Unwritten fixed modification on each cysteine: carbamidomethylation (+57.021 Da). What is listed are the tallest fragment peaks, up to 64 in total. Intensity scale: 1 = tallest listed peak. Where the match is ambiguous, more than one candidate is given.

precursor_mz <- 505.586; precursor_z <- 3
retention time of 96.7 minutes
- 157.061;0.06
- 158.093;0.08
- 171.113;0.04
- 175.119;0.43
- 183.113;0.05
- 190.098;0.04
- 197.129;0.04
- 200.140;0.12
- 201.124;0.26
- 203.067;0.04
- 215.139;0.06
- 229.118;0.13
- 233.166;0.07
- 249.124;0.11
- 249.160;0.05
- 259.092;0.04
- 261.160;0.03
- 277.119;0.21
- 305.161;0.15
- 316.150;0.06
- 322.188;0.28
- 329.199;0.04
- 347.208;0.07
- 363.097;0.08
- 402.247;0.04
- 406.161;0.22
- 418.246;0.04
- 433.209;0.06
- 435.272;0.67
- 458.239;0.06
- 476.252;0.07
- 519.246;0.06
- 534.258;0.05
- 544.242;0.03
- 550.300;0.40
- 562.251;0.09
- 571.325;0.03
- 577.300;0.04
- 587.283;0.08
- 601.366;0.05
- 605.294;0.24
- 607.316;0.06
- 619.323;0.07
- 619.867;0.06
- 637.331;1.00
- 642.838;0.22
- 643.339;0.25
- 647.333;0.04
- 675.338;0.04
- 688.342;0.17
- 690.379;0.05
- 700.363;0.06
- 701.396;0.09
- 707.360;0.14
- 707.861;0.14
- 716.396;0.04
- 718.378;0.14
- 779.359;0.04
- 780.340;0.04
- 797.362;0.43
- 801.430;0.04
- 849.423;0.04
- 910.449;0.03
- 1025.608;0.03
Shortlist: {"AKFEELCSDLFR": "99%"}
Modifications: only the fixed ones | Theoretical neutral mass: 1513.7235 Da | Cleavages seen: 10 of 11 | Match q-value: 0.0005 | Observed mass: 1513.736 Da
Fragment assignments:
158.093 y1-NH3
175.119 y1
183.113 b2-NH3
200.140 b2
201.124 internal DL-CO
203.067 internal SD
229.118 internal DL
233.166 internal LF-CO
249.124 internal FE-CO
259.092 internal EE
261.160 internal LF
277.119 internal FE
305.161 y2-NH3
316.150 internal SDL
322.188 y2
329.199 b3-H2O
347.208 b3
363.097 internal CSD
406.161 internal FEE
418.246 y3-NH3
435.272 y3
458.239 b4-H2O
476.252 b4
519.246 internal FEEL
534.258 internal KFEE
550.300 y4
577.300 a5
587.283 b5-H2O
605.294 b5
619.323 y5-H2O
637.331 y5
690.379 a6
700.363 b6-H2O
718.378 b6
779.359 y6-H2O
780.340 y6-NH3
797.362 y6
910.449 y7

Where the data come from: Protease used: trypsin. Instrument for these spectra: Q Exactive.